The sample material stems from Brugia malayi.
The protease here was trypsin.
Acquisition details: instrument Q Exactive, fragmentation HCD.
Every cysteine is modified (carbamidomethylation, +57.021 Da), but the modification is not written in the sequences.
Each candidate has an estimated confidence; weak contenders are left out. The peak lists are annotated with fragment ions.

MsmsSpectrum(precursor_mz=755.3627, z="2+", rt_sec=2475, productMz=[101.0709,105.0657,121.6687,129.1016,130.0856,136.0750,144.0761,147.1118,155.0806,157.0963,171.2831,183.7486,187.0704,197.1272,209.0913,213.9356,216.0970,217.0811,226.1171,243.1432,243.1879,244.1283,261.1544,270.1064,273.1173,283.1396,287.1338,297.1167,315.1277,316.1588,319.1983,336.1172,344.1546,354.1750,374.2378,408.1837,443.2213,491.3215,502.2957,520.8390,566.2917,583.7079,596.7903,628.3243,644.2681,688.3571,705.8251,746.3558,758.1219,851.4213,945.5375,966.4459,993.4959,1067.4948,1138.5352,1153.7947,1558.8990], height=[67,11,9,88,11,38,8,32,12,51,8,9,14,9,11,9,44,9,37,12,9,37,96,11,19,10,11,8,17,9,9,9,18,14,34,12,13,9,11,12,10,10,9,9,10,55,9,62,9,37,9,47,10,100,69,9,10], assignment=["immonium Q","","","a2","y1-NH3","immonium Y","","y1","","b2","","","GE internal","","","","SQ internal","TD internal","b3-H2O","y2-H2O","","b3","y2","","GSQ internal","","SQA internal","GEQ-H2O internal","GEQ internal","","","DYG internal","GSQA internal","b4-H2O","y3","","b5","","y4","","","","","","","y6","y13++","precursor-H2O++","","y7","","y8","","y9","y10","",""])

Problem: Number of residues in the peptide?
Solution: It contains 14 residues.

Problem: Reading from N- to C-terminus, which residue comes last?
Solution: That is lysine (K).

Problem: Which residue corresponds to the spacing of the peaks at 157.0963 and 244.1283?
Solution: A difference of 87.0320 is observed; it matches serine (S), residue mass 87.0320.

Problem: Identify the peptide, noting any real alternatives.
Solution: VGSQATDYGEQLNK (confident)